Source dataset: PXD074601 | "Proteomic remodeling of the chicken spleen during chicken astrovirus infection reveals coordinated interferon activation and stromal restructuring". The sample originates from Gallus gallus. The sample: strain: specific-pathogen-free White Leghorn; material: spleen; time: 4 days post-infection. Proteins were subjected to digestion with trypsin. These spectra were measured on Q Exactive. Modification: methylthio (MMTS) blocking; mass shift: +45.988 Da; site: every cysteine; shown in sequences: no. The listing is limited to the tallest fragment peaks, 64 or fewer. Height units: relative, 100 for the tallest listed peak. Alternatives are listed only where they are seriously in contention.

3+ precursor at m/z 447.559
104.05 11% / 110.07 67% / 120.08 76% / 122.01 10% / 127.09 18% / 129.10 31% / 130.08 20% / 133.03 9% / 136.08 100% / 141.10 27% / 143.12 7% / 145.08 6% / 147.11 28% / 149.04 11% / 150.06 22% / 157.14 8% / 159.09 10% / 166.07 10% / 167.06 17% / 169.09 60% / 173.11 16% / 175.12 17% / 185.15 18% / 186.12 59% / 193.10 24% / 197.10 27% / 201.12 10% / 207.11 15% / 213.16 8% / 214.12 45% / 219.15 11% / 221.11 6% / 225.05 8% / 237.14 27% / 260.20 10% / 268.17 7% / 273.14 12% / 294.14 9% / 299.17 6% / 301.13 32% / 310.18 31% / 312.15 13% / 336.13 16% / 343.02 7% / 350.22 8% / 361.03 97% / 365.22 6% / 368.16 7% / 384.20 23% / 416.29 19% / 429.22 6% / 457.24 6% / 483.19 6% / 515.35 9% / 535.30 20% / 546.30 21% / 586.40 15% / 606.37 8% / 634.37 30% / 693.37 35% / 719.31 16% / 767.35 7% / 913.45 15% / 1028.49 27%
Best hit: VNVDGYFVHYK
Est. probability: 0.99
Chemical formula: C64H89N15O17
Intensity explained: 42%
Backbone bonds with an ion: 7 of 10
Protein: Amine oxidase (MAOA, A0A8V0YBI7)
Position in protein: 93-103
Organism: Gallus gallus
Neutral mass: 1339.655 Da
What each peak is:
Imm-H: 110.07
Imm-F: 120.08
y1-H2O+: 129.10
Imm-Y: 136.08
y1+: 147.11
a2+: 186.12
b2+: 214.12
y2+: 310.18
int(GYF): 368.16
int(FVH): 384.20
y7++: 457.24
int(DGYF): 483.19
y4+: 546.30
y5+: 693.37
y7+: 913.45
y8+: 1028.49